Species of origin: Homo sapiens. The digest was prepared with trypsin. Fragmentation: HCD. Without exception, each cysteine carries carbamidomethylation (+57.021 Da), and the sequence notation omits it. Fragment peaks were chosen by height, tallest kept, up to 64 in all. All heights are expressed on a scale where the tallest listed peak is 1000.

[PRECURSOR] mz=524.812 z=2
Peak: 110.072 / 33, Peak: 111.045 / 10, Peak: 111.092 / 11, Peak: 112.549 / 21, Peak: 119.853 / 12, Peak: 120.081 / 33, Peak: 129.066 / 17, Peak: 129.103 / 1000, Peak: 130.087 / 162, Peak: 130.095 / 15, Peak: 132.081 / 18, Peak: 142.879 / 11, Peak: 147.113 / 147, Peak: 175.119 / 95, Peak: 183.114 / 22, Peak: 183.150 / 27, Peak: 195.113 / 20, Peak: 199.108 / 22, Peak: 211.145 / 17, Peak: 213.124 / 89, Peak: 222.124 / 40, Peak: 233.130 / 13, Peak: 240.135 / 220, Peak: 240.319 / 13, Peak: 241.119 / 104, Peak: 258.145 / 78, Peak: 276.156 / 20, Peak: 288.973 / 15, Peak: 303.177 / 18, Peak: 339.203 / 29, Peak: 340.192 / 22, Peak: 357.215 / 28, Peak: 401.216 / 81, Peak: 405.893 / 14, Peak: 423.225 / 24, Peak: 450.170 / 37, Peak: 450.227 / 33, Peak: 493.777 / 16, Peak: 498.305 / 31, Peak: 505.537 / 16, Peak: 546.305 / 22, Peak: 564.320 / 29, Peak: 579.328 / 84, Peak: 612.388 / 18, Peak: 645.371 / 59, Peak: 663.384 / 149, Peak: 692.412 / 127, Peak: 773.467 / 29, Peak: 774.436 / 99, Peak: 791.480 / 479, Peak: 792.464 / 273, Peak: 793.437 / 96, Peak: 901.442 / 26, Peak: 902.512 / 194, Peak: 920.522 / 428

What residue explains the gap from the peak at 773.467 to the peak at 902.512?
Taking the difference yields 129.045, in agreement with glutamate (E), residue mass 129.043.

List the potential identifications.
KEVIRFEK (prob. 0.99)

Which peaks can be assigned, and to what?
| m/z | ion |
|---|---|
| 120.08 | imm F |
| 129.10 | y1-H2O |
| 130.09 | y1-NH3 |
| 147.11 | y1 |
| 240.14 | b2-H2O |
| 241.12 | b2-NH3 |
| 258.15 | b2 |
| 276.16 | y2 |
| 339.20 | b3-H2O |
| 357.22 | b3 |
| 423.23 | y3 |
| 498.31 | int. EVIR |
| 546.31 | int. IRFE |
| 579.33 | y4 |
| 692.41 | y5 |
| 773.47 | b6 |
| 791.48 | y6 |
| 902.51 | b7 |
| 920.52 | y7 |

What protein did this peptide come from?
Sorting nexin-1 (SNX1, Q13596), residues 476 to 483.

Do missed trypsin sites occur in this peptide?
2, C-terminal to K1 and R5.

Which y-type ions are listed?
y1, y2, y3, y4, y5, y6 and y7.

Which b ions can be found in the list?
b2, b3, b6 and b7.